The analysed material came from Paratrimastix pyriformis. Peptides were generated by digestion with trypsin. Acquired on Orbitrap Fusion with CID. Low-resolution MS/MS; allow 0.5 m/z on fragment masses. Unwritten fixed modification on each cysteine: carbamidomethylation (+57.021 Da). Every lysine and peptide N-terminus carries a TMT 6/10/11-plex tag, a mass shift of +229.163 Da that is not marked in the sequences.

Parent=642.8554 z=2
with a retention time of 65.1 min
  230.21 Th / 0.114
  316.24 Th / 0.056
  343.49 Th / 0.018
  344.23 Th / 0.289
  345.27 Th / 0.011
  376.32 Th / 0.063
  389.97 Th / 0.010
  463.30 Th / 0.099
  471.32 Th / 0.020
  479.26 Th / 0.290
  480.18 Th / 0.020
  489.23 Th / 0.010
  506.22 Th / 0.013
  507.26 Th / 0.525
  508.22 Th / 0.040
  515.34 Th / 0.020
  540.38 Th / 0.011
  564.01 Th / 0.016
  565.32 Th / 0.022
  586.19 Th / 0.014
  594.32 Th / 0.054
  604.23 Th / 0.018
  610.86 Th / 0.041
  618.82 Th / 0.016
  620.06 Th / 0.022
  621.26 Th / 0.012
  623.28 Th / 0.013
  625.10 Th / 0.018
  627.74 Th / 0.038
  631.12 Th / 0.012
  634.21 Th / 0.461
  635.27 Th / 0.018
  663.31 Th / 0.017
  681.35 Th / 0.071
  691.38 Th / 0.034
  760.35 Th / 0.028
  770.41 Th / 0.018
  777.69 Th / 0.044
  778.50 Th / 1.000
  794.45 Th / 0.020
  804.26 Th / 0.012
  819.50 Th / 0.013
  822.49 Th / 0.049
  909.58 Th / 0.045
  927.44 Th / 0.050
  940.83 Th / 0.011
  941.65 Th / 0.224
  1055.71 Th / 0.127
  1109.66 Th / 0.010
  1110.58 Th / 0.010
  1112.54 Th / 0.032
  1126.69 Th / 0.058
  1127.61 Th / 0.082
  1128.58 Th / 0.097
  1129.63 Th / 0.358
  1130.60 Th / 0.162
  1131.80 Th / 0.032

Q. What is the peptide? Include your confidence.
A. NYPSMSK (0.99)

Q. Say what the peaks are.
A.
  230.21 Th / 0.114 none
  316.24 Th / 0.056 a1+
  343.49 Th / 0.018 none
  344.23 Th / 0.289 b1+
  345.27 Th / 0.011 none
  376.32 Th / 0.063 y1+
  389.97 Th / 0.010 none
  463.30 Th / 0.099 y2+
  471.32 Th / 0.020 y6++
  479.26 Th / 0.290 a2+
  480.18 Th / 0.020 none
  489.23 Th / 0.010 none
  506.22 Th / 0.013 none
  507.26 Th / 0.525 b2+
  508.22 Th / 0.040 b2+ isotope
  515.34 Th / 0.020 none
  540.38 Th / 0.011 none
  564.01 Th / 0.016 none
  565.32 Th / 0.022 none
  586.19 Th / 0.014 none
  594.32 Th / 0.054 y3+
  604.23 Th / 0.018 none
  610.86 Th / 0.041 none
  618.82 Th / 0.016 none
  620.06 Th / 0.022 none
  621.26 Th / 0.012 none
  623.28 Th / 0.013 none
  625.10 Th / 0.018 none
  627.74 Th / 0.038 none
  631.12 Th / 0.012 none
  634.21 Th / 0.461 p-H2O++
  635.27 Th / 0.018 none
  663.31 Th / 0.017 none
  681.35 Th / 0.071 y4+
  691.38 Th / 0.034 b4+
  760.35 Th / 0.028 y5-H2O+
  770.41 Th / 0.018 none
  777.69 Th / 0.044 none
  778.50 Th / 1.000 y5+
  794.45 Th / 0.020 a5+
  804.26 Th / 0.012 none
  819.50 Th / 0.013 none
  822.49 Th / 0.049 b5+
  909.58 Th / 0.045 b6+
  927.44 Th / 0.050 none
  940.83 Th / 0.011 none
  941.65 Th / 0.224 y6+
  1055.71 Th / 0.127 none
  1109.66 Th / 0.010 none
  1110.58 Th / 0.010 none
  1112.54 Th / 0.032 none
  1126.69 Th / 0.058 none
  1127.61 Th / 0.082 none
  1128.58 Th / 0.097 none
  1129.63 Th / 0.358 none
  1130.60 Th / 0.162 none
  1131.80 Th / 0.032 none

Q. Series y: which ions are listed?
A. y1, y2, y3, y4, y5 and y6.

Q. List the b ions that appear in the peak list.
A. b1, b2, b4, b5 and b6.